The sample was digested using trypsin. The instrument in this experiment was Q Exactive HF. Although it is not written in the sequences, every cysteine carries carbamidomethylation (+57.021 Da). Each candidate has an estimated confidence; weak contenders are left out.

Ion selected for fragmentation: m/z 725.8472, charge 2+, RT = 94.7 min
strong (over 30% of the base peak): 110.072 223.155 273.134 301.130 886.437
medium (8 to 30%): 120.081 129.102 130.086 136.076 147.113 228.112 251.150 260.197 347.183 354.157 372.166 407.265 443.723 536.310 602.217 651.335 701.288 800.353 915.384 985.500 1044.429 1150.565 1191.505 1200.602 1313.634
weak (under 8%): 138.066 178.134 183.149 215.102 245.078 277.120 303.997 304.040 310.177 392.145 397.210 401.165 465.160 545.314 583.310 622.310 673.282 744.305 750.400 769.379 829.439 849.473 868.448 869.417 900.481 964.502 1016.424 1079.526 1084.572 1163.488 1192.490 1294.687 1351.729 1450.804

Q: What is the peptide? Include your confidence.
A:
1. HYADDVVDEFIK (99%)

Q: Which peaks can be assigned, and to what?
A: 110.07 imm. H; 273.13 a2; 301.13 b2; 147.11 y1; 1150.57 y10; 120.08 imm. F; 1044.43 b9; 701.29 b6; 1313.63 y11; 915.38 b8; 130.09 y1-NH3; 536.31 y4; 129.10 y1-H2O; 1191.51 b10; 136.08 imm. Y; 800.35 b7; 354.16 b3-H2O; 260.20 y2; 407.27 y3; 651.34 y5; 372.17 b3; 602.22 b5; 245.08 int. DE; 401.17 int. ADDV; 392.15 int. DEF; 750.40 y6; 964.50 y8; 849.47 y7; 1079.53 y9; 215.10 int. DV; 277.12 int. EF; 465.16 int. YADD
Further peaks fit a co-eluting peptide: HINWAFVSVSYK, 2+, precursor 725.88. Ions: 251.15 b2; 310.18 y2; 397.21 y3; 583.31 y5; 622.31 b5; 769.38 b6; 868.45 b7; 900.48 y8; 1200.60 y10